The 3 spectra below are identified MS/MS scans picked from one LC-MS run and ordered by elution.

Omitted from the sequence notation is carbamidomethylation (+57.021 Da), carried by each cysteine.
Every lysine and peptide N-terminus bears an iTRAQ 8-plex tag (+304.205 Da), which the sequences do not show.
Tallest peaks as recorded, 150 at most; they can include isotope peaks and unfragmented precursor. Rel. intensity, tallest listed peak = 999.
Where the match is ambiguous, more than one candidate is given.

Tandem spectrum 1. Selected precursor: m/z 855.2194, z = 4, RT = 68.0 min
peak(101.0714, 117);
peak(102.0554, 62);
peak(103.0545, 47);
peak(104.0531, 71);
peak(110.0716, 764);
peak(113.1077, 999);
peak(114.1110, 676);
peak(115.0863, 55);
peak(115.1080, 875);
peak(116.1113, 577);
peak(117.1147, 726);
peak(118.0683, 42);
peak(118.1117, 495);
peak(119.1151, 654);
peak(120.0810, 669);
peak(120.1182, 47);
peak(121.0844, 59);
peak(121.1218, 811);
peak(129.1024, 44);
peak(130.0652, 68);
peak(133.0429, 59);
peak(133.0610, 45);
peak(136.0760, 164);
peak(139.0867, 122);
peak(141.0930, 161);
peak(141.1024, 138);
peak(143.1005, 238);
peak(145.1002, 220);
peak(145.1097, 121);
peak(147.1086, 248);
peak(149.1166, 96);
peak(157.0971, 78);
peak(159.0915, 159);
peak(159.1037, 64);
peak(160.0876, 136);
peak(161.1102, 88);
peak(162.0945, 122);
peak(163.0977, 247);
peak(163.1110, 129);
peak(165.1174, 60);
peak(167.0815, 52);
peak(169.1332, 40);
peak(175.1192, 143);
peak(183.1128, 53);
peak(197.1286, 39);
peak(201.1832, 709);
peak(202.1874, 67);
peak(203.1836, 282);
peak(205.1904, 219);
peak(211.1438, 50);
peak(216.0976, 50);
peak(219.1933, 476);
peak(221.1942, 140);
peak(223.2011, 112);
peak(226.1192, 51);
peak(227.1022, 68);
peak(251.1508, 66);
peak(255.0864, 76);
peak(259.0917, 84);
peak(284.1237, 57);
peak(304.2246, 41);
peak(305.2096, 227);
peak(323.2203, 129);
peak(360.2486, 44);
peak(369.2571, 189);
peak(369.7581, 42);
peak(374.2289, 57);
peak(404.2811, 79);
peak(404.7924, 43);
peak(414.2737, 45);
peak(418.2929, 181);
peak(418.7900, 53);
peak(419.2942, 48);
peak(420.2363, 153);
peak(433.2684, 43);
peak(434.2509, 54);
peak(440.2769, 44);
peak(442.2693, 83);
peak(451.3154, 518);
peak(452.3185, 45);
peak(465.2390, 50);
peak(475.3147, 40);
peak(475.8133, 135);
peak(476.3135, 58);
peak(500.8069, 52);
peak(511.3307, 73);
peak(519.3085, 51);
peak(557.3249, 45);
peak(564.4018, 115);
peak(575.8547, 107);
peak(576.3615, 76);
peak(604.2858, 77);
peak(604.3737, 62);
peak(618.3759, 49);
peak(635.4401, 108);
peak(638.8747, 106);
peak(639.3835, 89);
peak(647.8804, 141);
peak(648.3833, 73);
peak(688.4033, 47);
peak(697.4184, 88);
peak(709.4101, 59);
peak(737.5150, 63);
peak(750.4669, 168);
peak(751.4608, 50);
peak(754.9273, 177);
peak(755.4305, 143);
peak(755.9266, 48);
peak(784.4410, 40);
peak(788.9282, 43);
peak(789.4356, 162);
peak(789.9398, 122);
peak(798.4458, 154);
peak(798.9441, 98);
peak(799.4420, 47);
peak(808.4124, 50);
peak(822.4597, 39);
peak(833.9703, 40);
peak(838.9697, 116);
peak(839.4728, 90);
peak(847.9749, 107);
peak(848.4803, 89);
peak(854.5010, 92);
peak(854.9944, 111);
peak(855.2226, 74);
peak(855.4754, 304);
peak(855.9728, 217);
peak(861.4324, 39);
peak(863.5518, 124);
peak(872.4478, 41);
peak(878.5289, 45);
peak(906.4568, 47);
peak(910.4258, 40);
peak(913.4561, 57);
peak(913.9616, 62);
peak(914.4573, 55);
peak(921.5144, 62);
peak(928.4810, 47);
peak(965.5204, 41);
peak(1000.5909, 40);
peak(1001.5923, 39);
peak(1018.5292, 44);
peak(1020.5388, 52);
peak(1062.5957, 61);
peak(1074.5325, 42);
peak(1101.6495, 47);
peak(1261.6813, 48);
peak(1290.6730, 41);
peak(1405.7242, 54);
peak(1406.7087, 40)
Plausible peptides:
- KVNAEGSVDSVFSQVCTHLDALK selected as M+1 - 95%
Theoretical neutral mass: 3415.8538 Da | Source protein: Adenylate kinase isoenzyme 1 (AK1, P00568) | Species: Homo sapiens
Fragment matches: 113.1077 = tag reporter | 115.1080 = tag reporter | 121.1218 = tag reporter | 110.0716 = immonium H | 117.1147 = tag reporter | 114.1110 = tag reporter | 119.1151 = tag reporter | 116.1113 = tag reporter | 451.3154 = y1 | 118.1117 = tag reporter | 305.2096 = intact tag | 369.2571 = b1^2 | 754.9273 = b9^2 | 750.4669 = y4 | 789.4356 = b10-H2O^2 | 798.4458 = b10^2 | 755.4305 = b9^2 13C | 647.8804 = b7^2 | 475.8133 = b3^2 | 863.5518 = y5 | 789.9398 = b10-H2O^2 13C | 101.0714 = immonium Q | 838.9697 = b11-H2O^2 | 564.4018 = y2 | 635.4401 = y3 | 575.8547 = b5^2 | 847.9749 = b11^2 | 638.8747 = b7-H2O^2 | 798.9441 = b10^2 13C | 839.4728 = b11-H2O^2 13C | 848.4803 = b11^2 13C | 697.4184 = b8^2 | 576.3615 = b5^2 13C | 648.3833 = b7^2 13C | 511.3307 = b4^2 | 737.5150 = b1 | 921.5144 = b12^2 | 102.0554 = immonium E | 604.3737 = b6^2 | 133.0429 = immonium C(cam) | 476.3135 = b3^2 13C | 1020.5388 = b14-NH3^2 | 500.8069 = y6^2 | 1261.6813 = y8 | 755.9266 = b9^2 13C2 | 120.1182 = tag reporter | 688.4033 = b8-H2O^2 | 1101.6495 = y7 | 799.4420 = b10^2 13C2 | 452.3185 = y1 13C | 369.7581 = b1^2 13C | 1000.5909 = y6 | 1001.5923 = y6 13C

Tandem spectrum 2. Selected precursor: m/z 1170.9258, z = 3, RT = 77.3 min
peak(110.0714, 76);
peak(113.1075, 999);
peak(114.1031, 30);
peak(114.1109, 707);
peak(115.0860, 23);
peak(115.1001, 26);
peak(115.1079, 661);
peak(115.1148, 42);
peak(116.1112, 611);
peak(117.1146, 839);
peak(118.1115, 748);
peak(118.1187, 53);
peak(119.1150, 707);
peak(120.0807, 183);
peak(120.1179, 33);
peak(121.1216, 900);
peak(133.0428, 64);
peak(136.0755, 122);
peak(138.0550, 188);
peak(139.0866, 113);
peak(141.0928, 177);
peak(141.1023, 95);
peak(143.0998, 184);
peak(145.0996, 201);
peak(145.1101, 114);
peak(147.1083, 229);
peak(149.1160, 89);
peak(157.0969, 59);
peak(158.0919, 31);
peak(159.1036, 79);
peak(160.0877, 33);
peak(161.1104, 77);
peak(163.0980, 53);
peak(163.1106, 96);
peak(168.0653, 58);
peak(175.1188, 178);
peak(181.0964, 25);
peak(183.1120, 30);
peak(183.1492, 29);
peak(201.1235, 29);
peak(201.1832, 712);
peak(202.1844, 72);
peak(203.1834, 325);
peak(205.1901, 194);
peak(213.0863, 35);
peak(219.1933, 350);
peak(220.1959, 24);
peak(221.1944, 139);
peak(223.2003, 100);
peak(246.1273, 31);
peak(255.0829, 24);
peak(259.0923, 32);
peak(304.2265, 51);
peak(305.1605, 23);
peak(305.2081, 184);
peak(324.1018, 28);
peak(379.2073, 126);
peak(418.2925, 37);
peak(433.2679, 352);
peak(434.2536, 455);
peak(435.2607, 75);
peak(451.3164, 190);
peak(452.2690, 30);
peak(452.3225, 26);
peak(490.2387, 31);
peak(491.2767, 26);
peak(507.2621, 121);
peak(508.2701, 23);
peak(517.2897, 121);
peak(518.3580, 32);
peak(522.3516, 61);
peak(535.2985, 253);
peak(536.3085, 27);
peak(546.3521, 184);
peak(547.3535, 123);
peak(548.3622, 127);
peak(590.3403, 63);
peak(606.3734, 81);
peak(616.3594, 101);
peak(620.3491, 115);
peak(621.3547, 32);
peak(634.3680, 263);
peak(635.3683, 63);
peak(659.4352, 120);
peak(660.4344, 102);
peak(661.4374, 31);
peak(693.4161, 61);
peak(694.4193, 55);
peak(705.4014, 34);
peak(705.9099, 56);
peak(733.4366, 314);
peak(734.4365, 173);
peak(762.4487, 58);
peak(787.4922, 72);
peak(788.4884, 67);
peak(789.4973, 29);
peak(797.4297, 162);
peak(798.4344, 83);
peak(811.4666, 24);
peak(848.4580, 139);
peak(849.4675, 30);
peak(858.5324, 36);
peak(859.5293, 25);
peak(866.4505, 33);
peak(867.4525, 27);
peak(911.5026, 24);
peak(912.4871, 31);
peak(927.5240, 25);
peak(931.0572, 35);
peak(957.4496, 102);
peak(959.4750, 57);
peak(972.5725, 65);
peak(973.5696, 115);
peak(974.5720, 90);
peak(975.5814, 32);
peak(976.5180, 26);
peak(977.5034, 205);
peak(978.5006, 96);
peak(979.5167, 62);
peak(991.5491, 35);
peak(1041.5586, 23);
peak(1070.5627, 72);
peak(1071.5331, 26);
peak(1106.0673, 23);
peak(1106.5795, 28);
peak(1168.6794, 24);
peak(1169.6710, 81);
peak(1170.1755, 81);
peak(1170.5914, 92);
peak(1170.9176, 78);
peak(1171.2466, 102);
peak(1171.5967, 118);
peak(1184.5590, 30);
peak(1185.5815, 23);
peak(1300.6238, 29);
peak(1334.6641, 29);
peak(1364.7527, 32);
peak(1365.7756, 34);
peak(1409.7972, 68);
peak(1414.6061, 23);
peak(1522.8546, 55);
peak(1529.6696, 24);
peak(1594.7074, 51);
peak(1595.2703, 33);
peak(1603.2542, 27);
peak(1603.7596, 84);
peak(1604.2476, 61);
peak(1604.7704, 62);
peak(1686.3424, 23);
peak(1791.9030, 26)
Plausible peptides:
- ETVYCLNDDDETEVLKEDIIQGFR selected as M+1 - 98%
Theoretical neutral mass: 3508.7493 Da | Source protein: X-ray repair cross-complementing protein 5 (XRCC5, P13010) | Species: Homo sapiens
Fragment matches: 113.1075 = tag reporter | 121.1216 = tag reporter | 117.1146 = tag reporter | 118.1115 = tag reporter | 114.1109 = tag reporter | 119.1150 = tag reporter | 115.1079 = tag reporter | 116.1112 = tag reporter | 434.2536 = b1 | 733.4366 = y6 | 634.3680 = b3 | 535.2985 = b2 | 977.5034 = y8 | 175.1188 = y1 | 734.4365 = y6 13C | 797.4297 = b4 | 848.4580 = y7 | 379.2073 = y3 | 136.0755 = immonium Y | 507.2621 = y4 | 517.2897 = b2-H2O | 620.3491 = y5 | 1171.2466 = precursor^3 13C2 | 957.4496 = b5 | 616.3594 = b3-H2O | 978.5006 = y8 13C | 1170.5914 = precursor^3 | 798.4344 = b4 13C | 606.3734 = a3 | 1170.9176 = precursor^3 13C | 435.2607 = b1 13C | 1070.5627 = b6 | 1409.7972 = y9 | 133.0428 = immonium C(cam) | 635.3683 = b3 13C | 959.4750 = y8-H2O | 1522.8546 = y10 | 118.1187 = tag reporter | 115.1148 = tag reporter | 705.4014 = y9^2 | 120.1179 = tag reporter | 621.3547 = y5 13C | 158.0919 = y1-NH3 | 490.2387 = y4-NH3 | 114.1031 = tag reporter | 849.4675 = y7 13C | 811.4666 = y11^2 | 1529.6696 = b10 | 305.1605 = y2-NH3 | 1106.0673 = y16^2 | 508.2701 = y4 13C

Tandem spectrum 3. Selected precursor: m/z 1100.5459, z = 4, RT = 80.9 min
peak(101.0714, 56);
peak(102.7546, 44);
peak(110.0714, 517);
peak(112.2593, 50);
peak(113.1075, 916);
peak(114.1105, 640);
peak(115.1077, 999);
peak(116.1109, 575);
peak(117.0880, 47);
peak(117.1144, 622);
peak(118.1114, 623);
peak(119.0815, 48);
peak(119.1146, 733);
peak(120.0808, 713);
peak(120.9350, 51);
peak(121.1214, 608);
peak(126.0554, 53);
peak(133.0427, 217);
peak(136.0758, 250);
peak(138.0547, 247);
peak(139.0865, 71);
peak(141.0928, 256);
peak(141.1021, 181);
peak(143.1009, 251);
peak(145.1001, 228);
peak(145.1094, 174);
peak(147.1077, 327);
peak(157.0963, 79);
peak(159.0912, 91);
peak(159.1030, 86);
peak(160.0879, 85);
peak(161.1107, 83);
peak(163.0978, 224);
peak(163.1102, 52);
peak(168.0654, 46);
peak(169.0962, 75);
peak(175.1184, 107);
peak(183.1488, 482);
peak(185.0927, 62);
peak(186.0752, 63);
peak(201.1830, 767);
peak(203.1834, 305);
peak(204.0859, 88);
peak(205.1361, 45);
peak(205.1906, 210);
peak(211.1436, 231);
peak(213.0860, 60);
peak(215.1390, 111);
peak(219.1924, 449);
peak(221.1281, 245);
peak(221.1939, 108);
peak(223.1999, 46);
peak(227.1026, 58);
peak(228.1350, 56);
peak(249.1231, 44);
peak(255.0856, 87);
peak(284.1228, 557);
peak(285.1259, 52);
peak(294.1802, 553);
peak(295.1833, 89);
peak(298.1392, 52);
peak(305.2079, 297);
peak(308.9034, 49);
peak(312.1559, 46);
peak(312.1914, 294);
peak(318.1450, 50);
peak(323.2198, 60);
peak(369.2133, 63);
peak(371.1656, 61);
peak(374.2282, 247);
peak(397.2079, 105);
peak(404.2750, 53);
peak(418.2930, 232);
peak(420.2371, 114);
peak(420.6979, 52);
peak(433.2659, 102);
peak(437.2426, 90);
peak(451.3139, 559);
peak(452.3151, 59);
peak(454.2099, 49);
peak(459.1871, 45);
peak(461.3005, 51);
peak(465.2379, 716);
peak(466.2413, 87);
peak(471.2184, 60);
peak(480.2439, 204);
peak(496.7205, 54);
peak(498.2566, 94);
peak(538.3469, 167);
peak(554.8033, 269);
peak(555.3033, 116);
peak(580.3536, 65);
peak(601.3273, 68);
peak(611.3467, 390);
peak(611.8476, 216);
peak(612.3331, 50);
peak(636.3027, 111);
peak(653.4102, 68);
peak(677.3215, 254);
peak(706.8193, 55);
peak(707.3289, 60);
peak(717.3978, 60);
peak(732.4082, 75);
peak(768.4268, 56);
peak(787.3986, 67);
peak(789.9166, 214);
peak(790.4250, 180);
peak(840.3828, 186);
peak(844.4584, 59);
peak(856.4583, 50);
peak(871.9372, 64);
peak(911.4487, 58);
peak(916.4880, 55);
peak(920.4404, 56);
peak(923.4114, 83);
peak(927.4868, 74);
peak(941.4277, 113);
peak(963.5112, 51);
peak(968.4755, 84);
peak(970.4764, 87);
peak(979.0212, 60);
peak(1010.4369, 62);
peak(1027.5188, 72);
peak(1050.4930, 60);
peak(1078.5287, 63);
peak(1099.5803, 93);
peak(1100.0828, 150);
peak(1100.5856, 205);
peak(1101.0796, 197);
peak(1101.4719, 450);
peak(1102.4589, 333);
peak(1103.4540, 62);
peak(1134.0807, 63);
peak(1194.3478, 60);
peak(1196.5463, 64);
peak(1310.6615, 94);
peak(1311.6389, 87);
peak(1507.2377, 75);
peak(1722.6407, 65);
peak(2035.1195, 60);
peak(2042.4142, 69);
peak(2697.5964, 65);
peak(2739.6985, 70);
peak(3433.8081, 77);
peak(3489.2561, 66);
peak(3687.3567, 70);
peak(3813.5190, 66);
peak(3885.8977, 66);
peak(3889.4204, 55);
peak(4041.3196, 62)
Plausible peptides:
- CPDYTCPITFSSPADITILLDGSASVGSHNFDTTK selected as M+3 - 90%
Theoretical neutral mass: 4395.1500 Da | Source protein: Collagen alpha-1(VI) chain (COL6A1, P12109) | Species: Homo sapiens
Fragment matches: 115.1077 = tag reporter | 113.1075 = tag reporter | 119.1146 = tag reporter | 465.2379 = b1 | 114.1105 = tag reporter | 118.1114 = tag reporter | 117.1144 = tag reporter | 121.1214 = tag reporter | 116.1109 = tag reporter | 451.3139 = y1 | 110.0714 = immonium H | 305.2079 = intact tag | 677.3215 = b3 | 136.0758 = immonium Y | 133.0427 = immonium C(cam) | 840.3828 = b4 | 941.4277 = b5 | 1310.6615 = y9 | 437.2426 = a1 | 466.2413 = b1 13C | 970.4764 = y16^2 | 923.4114 = b5-H2O | 653.4102 = y3 | 1134.0807 = y19^2 | 452.3151 = y1 13C | 768.4268 = y4

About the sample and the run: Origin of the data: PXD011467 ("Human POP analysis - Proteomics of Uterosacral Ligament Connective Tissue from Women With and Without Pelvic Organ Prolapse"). The biological material was derived from Homo sapiens. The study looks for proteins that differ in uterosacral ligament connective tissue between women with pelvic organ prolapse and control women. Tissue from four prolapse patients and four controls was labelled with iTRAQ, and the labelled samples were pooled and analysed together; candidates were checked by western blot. Recorded for this sample: material: uterosacral ligament connective tissue. Protein digestion was performed with trypsin. Acquisition was done on Q Exactive.